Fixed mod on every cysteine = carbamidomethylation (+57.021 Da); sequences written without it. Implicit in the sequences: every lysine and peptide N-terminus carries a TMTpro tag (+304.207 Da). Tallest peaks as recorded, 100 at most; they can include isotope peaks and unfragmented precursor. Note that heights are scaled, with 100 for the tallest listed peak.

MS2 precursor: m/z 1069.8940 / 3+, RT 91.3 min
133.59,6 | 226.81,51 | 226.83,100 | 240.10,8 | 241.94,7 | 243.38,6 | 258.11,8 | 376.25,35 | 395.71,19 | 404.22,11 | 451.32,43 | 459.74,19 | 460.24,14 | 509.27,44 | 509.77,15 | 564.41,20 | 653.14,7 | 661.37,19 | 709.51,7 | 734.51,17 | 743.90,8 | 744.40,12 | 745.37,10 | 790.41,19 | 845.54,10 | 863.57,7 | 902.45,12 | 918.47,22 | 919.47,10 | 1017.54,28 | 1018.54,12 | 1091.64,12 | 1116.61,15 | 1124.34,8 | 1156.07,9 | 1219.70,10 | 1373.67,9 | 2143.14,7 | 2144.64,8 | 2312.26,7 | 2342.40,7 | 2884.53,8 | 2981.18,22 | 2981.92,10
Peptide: APGMEQVVEQIMNADAQNDQGLLK (good, 90%)
Elemental formula: C124[13C]14H229N33[15N]4O45S2 | Error: +1.3 ppm | Share of listed intensity explained: 38% | Bond coverage: 11 of 23 | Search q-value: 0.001 | Organism: Bdellovibrio bacteriovorus | Measured neutral mass: 3206.660 Da
Fragment annotation:
  451.32 y1
  376.25 b1
  1017.54 b7
  918.47 b6
  564.41 y2
  661.37 b4
  790.41 b5
  734.51 y4
  1116.61 b8
  1091.64 y7
  1018.54 b7 13C
  1219.70 y8
  845.54 y5-NH3
  919.47 b6 13C
  258.11 int. ADA

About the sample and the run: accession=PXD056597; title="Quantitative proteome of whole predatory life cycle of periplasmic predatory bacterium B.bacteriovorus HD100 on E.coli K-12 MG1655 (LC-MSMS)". Origin (species): Bdellovibrio bacteriovorus HD100. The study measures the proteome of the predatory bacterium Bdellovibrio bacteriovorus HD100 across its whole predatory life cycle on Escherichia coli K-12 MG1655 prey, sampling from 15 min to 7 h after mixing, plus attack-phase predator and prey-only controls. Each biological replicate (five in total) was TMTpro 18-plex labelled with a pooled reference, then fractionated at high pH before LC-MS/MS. Conditions of this sample: strain: HD100 and K-12 MG1655; material: cell pellet; genotype: wild type; medium: Ca/HEPES buffer. The protease here was trypsin. Acquisition was done on Orbitrap Fusion Lumos.